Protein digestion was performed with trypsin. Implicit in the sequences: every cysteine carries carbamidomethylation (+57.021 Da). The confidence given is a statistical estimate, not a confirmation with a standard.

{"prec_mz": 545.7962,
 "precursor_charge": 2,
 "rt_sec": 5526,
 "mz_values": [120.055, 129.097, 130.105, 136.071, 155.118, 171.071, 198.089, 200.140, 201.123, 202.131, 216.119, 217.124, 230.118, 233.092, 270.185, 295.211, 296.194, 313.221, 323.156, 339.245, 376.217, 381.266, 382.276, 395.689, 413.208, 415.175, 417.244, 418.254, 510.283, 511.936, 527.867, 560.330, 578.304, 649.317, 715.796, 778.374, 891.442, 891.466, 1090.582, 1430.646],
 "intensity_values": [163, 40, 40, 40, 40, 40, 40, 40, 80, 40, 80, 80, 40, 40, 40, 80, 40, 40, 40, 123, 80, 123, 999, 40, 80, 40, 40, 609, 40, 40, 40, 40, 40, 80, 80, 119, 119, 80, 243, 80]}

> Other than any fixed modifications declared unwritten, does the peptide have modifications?
No, none.

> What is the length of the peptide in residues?
10 amino acid residues.

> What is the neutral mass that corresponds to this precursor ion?
Result 1089.578 Da; calc: (m/z − 1.00728) × 2.

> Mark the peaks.
200.140 is b2 | 295.211 is b3-H2O | 296.194 is b3-NH3 | 313.221 is b3 | 376.217 is y3 | 510.283 is y9++ | 578.304 is y5 | 649.317 is y6 | 778.374 is y7 | 891.466 is y8 | 1090.582 is prec

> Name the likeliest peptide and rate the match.
AKIEAAMTQK
Confidence in the match: 99%

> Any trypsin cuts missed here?
The missed-cleavage count is 1, with no cut after K2.